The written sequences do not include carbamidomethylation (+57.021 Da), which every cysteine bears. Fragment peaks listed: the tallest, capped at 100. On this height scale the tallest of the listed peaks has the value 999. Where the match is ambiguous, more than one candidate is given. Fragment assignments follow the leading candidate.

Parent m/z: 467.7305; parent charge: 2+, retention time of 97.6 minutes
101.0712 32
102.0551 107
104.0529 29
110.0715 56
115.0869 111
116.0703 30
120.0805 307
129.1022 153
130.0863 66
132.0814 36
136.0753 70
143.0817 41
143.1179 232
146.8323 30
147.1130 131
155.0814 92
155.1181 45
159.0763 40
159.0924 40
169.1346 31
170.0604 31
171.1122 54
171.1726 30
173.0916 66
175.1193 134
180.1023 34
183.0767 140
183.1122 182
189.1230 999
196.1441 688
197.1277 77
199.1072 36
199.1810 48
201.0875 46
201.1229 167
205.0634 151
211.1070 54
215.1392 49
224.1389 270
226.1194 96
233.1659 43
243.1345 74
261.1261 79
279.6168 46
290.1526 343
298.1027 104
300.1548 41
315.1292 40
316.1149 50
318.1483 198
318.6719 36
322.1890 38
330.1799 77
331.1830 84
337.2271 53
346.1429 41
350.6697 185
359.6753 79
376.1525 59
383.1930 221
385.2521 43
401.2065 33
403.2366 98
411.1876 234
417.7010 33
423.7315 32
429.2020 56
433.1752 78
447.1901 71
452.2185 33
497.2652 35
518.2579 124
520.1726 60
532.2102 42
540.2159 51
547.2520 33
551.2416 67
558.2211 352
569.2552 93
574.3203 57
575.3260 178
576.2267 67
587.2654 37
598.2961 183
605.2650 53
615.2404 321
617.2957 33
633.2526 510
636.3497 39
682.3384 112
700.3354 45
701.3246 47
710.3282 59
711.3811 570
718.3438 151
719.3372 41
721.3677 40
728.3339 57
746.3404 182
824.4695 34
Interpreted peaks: 102.06 a1 | 104.05 imm. M | 171.11 y2-H2O | 173.09 a2 | 183.08 b2-H2O | 189.12 y2 | 201.09 b2 | 298.10 b3-H2O | 300.15 int. ADI | 316.11 b3 | 318.15 int. IM[Oxidation]G | 376.15 int. DIM[Oxidation] | 401.21 a4 | 411.19 b4-H2O | 429.20 b4 | 433.18 int. DIM[Oxidation]G | 447.19 int. ADIM[Oxidation] | 558.22 b5-H2O | 569.26 b6-CH4SO | 576.23 b5 | 605.27 a6 | 615.24 b6-H2O | 633.25 b6 | 682.34 b7-CH4SO | 718.34 a7 | 728.33 b7-H2O | 746.34 b7
Likeliest peptide: EADIM[Oxidation]GIIG, 0.99
Molecular formula: C39H67N9O15S
Bonds covered: 6 of 8
Species: Rhizobium leguminosarum
Measured neutral mass: 933.446 Da
Residues the ladder does not order: E1-A2, I8-G9

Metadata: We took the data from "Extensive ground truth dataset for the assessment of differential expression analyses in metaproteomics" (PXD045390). enzyme=trypsin. The peptide ions were fragmented by HCD; the mass spectrometer was Orbitrap Exploris 480.